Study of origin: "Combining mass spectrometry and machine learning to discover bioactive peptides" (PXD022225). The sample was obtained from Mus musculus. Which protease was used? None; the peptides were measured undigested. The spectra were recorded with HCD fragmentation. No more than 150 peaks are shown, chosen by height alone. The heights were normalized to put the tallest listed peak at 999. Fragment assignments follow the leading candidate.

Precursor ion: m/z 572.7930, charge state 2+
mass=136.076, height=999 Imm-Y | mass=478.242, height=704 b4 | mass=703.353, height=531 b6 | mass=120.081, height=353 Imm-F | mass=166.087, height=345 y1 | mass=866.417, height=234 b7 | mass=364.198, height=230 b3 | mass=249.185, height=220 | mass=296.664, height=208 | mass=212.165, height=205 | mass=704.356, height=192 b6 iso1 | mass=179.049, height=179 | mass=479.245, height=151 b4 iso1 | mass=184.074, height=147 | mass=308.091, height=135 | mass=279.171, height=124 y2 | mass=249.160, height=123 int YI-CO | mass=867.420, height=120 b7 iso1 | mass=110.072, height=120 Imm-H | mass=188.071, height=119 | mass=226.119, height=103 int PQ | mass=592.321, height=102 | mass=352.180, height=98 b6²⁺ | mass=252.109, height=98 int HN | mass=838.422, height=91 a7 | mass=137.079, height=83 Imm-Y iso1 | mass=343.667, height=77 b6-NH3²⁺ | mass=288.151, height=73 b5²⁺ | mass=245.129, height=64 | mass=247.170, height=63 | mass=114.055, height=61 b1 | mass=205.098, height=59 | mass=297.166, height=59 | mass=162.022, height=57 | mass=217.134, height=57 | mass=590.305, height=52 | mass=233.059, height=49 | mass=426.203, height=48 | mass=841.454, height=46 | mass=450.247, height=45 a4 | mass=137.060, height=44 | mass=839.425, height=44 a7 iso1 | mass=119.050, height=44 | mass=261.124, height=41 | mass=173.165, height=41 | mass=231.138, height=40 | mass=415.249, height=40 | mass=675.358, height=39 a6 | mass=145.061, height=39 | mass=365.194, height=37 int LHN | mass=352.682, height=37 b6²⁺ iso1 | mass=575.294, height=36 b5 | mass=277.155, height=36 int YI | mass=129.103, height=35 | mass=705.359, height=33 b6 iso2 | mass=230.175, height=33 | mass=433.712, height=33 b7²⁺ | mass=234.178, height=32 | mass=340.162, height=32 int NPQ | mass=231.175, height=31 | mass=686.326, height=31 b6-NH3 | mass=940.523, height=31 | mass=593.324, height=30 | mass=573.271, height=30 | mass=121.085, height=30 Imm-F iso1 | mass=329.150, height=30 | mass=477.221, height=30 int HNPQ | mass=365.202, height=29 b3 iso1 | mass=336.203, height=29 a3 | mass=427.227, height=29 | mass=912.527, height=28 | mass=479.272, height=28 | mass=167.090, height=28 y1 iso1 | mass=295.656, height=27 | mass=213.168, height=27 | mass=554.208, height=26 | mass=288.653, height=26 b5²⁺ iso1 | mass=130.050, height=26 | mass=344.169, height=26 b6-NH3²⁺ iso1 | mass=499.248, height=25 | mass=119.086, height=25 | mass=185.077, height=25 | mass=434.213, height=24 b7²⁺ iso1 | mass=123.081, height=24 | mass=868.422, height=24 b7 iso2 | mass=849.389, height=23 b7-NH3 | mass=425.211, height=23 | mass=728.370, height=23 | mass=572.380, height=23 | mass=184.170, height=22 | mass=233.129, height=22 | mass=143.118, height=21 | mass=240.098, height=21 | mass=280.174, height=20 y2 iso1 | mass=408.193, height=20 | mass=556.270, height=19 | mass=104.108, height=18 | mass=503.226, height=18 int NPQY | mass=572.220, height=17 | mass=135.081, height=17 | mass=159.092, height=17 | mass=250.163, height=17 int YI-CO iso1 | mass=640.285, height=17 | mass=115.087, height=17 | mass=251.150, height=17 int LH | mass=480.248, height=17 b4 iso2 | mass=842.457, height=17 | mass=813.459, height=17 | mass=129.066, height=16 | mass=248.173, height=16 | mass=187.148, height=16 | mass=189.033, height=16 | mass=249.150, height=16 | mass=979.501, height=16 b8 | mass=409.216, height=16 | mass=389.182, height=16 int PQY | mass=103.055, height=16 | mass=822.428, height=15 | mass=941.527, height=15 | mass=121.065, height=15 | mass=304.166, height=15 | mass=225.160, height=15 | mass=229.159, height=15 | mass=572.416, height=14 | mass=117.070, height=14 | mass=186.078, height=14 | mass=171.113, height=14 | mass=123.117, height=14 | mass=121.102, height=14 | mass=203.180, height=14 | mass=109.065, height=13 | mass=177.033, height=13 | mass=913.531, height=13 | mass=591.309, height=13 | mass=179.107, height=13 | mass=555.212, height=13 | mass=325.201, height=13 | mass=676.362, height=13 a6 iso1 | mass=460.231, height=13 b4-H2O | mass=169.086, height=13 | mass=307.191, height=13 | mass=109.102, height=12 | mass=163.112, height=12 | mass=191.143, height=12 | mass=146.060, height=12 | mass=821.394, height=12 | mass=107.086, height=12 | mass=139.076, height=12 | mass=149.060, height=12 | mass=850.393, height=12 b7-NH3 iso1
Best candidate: [Acetyl]-ALHNPQYIF (near certain)
Mods: acetylation on the N-terminus
Monoisotopic mass: 1143.5713 Da
Precursor mass error: +0.1 ppm
Backbone bonds with an ion: 7 of 8
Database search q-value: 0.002
Protein: Ubiquitin carboxyl-terminal hydrolase 10 (Usp10, P52479)
Protein positions: 2-10
Order not fixed by the main ion series: L2-H3